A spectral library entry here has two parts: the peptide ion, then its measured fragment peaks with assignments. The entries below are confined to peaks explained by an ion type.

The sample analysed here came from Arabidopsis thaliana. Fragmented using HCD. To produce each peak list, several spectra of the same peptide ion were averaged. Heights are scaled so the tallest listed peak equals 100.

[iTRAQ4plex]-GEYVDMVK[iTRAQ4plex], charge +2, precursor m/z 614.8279
104.053 4 imm. M; 136.076 22 imm. Y; 145.109 58 intact tag
174.136 22 a1; 202.131 31 b1; 291.216 100 y1
303.179 35 a2; 331.175 53 b2; 378.167 9 int. YVD
390.285 33 y2; 466.244 25 a3; 494.239 37 b3
521.326 27 y3; 565.315 7 a4; 593.308 10 b4
636.354 16 y4; 708.335 42 b5; 735.420 6 y5
Chance of being right: 99%

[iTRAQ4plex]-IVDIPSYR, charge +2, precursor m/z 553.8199
136.076 23 imm. Y; 145.109 100 intact tag; 157.097 3 int. PS-CO
158.092 14 y1-NH3; 167.081 4 int. PS-H2O; 175.119 38 y1
185.092 7 int. PS; 223.108 6 int. SY-CO; 230.199 12 a1
251.103 3 int. SY; 258.194 18 b1; 321.156 11 y2-NH3
328.187 8 int. VDI; 330.145 7 int. PSY-H2O; 338.183 5 y2
348.156 4 int. PSY; 357.263 4 b2; 408.188 4 y3-NH3
425.214 3 y3; 472.289 47 b3; 505.241 23 y4-NH3
522.267 24 y4; 585.372 6 b4; 617.341 4 y5-H2O
618.326 5 y5-NH3; 635.352 78 y5; 750.379 6 y6
849.446 7 y7
Chance of being right: 99%

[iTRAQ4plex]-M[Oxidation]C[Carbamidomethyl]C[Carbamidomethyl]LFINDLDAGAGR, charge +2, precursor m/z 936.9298
145.109 32 intact tag; 158.092 13 y1-NH3; 175.118 17 y1
215.113 8 y2-NH3; 232.139 5 y2; 286.149 7 y3-NH3
292.144 12 b1; 360.203 6 y4; 388.176 9 b2-CH4SO
414.207 6 y5-NH3; 431.236 100 y5; 546.255 5 y6
548.204 14 b3-CH4SO; 612.206 5 b3; 659.346 25 y7
661.294 15 b4-CH4SO; 808.351 10 b5-CH4SO; 888.403 9 y9
1001.499 7 y10; 1148.575 6 y11
Chance of being right: 99%